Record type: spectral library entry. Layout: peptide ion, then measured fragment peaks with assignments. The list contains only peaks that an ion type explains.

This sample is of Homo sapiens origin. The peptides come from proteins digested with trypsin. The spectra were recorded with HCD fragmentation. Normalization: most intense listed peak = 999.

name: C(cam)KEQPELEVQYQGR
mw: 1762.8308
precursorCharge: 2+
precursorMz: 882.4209
x: [101.071, 133.043, 136.076, 158.092, 175.119, 226.119, 227.103, 232.141, 258.109, 271.122, 272.106, 289.133, 292.130, 360.199, 400.165, 418.176, 469.232, 523.263, 528.225, 529.207, 546.235, 651.322, 664.833, 750.390, 873.913, 879.433, 992.516, 1121.558, 1201.597, 1218.613, 1329.644, 1346.670, 1457.714, 1458.698, 1475.714]
i: [33, 138, 31, 37, 142, 41, 63, 57, 54, 214, 177, 268, 45, 54, 119, 339, 57, 99, 41, 83, 82, 105, 50, 177, 33, 138, 170, 75, 41, 999, 94, 107, 34, 34, 148]
assignment: ["Imm-Q", "a1", "Imm-Y", "y1-NH3", "y1", "internal QP", "internal PE", "y2", "internal EQ", "b2-H2O", "b2-NH3", "b2", "internal QY", "y3", "b3-H2O", "b3", "internal PELE", "y4", "b4-H2O", "b4-NH3", "b4", "y5", "y11-H2O++", "y6", "parent-NH3++", "y7", "y8", "y9", "y10-NH3", "y10", "y11-NH3", "y11", "y12-H2O", "y12-NH3", "y12"]
Confidence in the match: 99%

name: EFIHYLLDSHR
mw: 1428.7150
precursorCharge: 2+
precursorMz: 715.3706
x: [110.073, 120.082, 136.077, 175.121, 249.125, 273.137, 277.122, 301.132, 399.214, 414.217, 499.274, 509.255, 514.242, 520.772, 527.263, 577.318, 627.327, 662.336, 672.329, 690.334, 706.366, 740.411, 803.418, 886.459, 903.476, 1013.509, 1040.531]
i: [447, 137, 298, 245, 240, 40, 298, 107, 493, 50, 49, 135, 141, 701, 241, 121, 275, 46, 115, 144, 463, 668, 49, 54, 999, 38, 476]
assignment: ["Imm-H", "Imm-F", "Imm-Y", "y1", "a2", "internal HY-CO", "b2", "internal HY", "y3", "internal IHY", "a4", "b4-H2O", "y4", "y8++", "b4", "y9++", "y5", "a5", "b5-H2O", "b5", "parent-H2O++", "y6", "b6", "y7-NH3", "y7", "b8-H2O", "y8"]
Confidence in the match: 99%

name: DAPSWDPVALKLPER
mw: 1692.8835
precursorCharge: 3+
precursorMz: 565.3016
x: [157.097, 159.076, 159.091, 167.082, 169.133, 175.119, 185.092, 187.071, 197.128, 242.185, 246.124, 268.165, 274.116, 302.112, 312.155, 381.249, 383.194, 384.186, 389.145, 401.213, 413.761, 426.306, 486.197, 497.269, 511.821, 514.297, 583.248, 622.429, 642.391, 682.318, 755.472, 826.510, 925.591, 1005.608, 1022.635, 1137.654]
i: [441, 573, 999, 37, 329, 391, 309, 124, 229, 46, 203, 286, 172, 119, 93, 92, 139, 152, 106, 582, 36, 48, 423, 37, 214, 550, 141, 33, 508, 32, 350, 670, 151, 41, 669, 108]
assignment: ["internal PS-CO", "a2", "Imm-W", "internal PS-H2O", "internal PV-CO", "y1", "internal PS", "b2", "internal PV", "internal LK", "internal SW-CO", "internal PVA", "internal SW", "internal WD", "internal DPV", "internal PVAL", "internal DPVA", "y3-NH3", "internal SWD", "y3", "y7++", "internal ALKL", "internal PSWD", "y4-NH3", "y9++", "y4", "internal PSWDP", "internal PVALKL", "y5", "internal PSWDPV", "y6", "y7", "y8", "y9-NH3", "y9", "y10"]
Confidence in the match: 99%

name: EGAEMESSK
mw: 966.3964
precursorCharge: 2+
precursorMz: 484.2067
x: [101.072, 102.055, 104.053, 129.066, 129.103, 130.087, 147.113, 159.077, 169.061, 173.092, 187.071, 201.087, 216.135, 234.145, 240.098, 243.079, 258.108, 261.090, 303.167, 321.177, 369.141, 432.209, 450.219, 581.260, 692.292, 710.303, 781.340, 838.362]
i: [150, 783, 91, 170, 581, 234, 531, 99, 352, 186, 194, 555, 98, 414, 266, 90, 115, 159, 79, 836, 624, 360, 643, 999, 509, 442, 194, 194]
assignment: ["internal GA-CO", "a1", "Imm-M", "internal GA", "y1-H2O", "y1-NH3", "y1", "a2", "b2-H2O", "internal AE-CO", "b2", "internal AE", "y2-H2O", "y2", "b3-H2O", "internal EM-H2O", "b3", "internal EM", "y3-H2O", "y3", "b4-H2O", "y4-H2O", "y4", "y5", "y6-H2O", "y6", "y7", "y8"]
Confidence in the match: 99%

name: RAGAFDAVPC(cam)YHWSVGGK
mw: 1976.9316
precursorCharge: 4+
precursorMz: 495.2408
x: [136.076, 147.113, 159.077, 159.091, 186.124, 187.071, 200.103, 204.134, 230.096, 258.091, 261.156, 301.128, 324.144, 328.207, 356.203, 360.223, 421.152, 447.257, 475.274, 503.272, 558.210, 595.772, 601.275, 618.299, 633.335, 661.337, 689.335, 744.286, 770.393, 933.458]
i: [122, 233, 37, 162, 27, 25, 296, 88, 153, 211, 256, 27, 29, 111, 250, 67, 73, 143, 87, 122, 75, 85, 54, 999, 194, 81, 693, 28, 132, 133]
assignment: ["Imm-Y", "y1", "internal DA-CO", "Imm-W", "y2-H2O", "internal DA", "internal AGA", "y2", "internal PC(cam)-CO", "internal PC(cam)", "y3", "internal YH", "internal HW", "a4", "b4", "y4", "internal PC(cam)Y", "y5", "a5", "b5", "internal PC(cam)YH", "y10++", "b6-NH3", "b6", "y6", "a7", "b7", "internal PC(cam)YHW", "y7", "y8"]
Confidence in the match: 99%